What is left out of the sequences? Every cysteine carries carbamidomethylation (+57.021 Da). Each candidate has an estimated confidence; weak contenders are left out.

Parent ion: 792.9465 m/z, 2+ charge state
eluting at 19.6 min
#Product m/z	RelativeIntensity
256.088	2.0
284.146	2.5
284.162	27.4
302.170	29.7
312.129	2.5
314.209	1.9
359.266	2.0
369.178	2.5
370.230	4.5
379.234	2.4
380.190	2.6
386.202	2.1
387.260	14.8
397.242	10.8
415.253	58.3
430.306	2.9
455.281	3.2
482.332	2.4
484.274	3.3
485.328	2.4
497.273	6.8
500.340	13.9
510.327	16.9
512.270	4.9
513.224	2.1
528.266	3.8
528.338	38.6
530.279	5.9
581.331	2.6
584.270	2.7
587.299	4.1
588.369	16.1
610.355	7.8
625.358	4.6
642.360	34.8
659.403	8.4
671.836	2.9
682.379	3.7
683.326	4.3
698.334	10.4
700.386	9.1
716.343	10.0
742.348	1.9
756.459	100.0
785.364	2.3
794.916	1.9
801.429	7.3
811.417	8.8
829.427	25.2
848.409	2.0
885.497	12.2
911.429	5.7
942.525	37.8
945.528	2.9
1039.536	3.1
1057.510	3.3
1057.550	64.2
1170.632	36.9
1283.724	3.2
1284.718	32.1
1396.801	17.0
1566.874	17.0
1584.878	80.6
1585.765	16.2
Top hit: TSLLLDGEPAGTAVLK, probability 0.99
PTMs: none; Precursor mass error: +0.9 ppm; Backbone bonds with an ion: 11 of 15; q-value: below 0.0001; Protein: Beta-hexosaminidase Amuc_2136 (Amuc_2136, B2UPR7); Position in protein: 694-709; Taxon: Akkermansia muciniphila; Measured neutral mass: 1583.878 Da
Explained peaks:
| m/z | ion |
|---|---|
| 756.459 | y8 |
| 1584.878 | precursor |
| 1057.550 | y11 |
| 415.253 | b4 |
| 528.338 | b5 |
| 942.525 | y10 |
| 1170.632 | y12 |
| 642.360 | y13²⁺ |
| 302.170 | b3 |
| 284.162 | b3-H2O |
| 829.427 | b8 |
| 1396.801 | y14 |
| 510.327 | b5-H2O |
| 588.369 | y6 |
| 387.260 | a4 |
| 500.340 | a5 |
| 885.497 | y9 |
| 397.242 | b4-H2O |
| 700.386 | b7 |
| 811.417 | b8-H2O |
| 659.403 | y7 |
| 801.429 | a8 |
| 497.273 | internal-PAGTAV |
| 625.358 | b6-H2O |
| 682.379 | b7-H2O |
| 455.281 | internal-LLLD |
| 1283.724 | y13 |
| 1039.536 | y11-H2O |
| 430.306 | y4 |
| 359.266 | y3 |
| 314.209 | internal-SLL |

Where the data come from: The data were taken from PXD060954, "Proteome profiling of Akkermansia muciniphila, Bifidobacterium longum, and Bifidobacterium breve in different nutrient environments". organism=Akkermansia muciniphila ATCC BAA-835. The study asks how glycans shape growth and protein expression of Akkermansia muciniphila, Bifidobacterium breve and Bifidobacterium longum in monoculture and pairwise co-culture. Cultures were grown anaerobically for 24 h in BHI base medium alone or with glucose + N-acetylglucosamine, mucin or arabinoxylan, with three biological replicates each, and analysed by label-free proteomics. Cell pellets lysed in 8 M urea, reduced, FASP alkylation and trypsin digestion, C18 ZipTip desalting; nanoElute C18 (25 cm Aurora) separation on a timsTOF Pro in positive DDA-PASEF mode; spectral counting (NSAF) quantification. Sample conditions: strain: ATCC BAA-835; treatment: monoculture; medium: BHI base medium; material: cell pellet; time: 24 h. Cleavage enzyme: trypsin. Analysis was carried out on timsTOF Pro.